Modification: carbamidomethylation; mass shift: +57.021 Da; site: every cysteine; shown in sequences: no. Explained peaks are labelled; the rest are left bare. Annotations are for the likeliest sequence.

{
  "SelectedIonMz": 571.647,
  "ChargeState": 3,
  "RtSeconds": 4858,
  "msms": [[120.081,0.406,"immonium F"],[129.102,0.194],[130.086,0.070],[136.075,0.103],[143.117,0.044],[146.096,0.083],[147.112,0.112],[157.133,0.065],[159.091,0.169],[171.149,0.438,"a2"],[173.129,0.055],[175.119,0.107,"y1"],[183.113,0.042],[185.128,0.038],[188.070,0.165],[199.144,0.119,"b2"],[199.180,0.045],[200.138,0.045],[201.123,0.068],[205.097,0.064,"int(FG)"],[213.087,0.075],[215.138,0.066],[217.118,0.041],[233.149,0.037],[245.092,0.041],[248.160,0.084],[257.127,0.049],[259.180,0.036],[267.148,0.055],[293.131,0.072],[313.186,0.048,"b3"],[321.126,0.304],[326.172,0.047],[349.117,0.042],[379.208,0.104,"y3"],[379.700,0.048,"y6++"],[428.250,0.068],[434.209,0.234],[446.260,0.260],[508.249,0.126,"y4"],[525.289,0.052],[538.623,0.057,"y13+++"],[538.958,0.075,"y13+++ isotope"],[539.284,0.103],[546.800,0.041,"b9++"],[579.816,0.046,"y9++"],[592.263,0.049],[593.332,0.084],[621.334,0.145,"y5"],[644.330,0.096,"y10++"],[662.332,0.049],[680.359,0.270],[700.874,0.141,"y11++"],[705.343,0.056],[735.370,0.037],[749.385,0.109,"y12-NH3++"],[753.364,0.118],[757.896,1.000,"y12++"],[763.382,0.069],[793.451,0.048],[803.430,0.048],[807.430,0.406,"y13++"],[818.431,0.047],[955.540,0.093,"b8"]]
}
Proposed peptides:
1. VVNLERLMHLEFGR	high
Calculated monoisotopic mass: 1711.9192 Da | Intensity explained: 49% | Bonds covered: 10 of 13 | Protein match: Collagen alpha-3(VI) chain (COL6A3, P12111) | Residues: 1985-1998 | Order taken from the database: R6-M8, F12-G13

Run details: Derived from Homo sapiens. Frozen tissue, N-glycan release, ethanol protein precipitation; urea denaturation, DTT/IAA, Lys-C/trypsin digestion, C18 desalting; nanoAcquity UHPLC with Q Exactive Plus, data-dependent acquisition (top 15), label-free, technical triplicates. Conditions of this sample: material: lung tissue; clinical group: adjacent non-malignant lung tissue; method: nanoLC-MS/MS, Q Exactive Plus, data-dependent, label-free. The protein sample was treated with trypsin for digestion. Fragment ions were generated by HCD.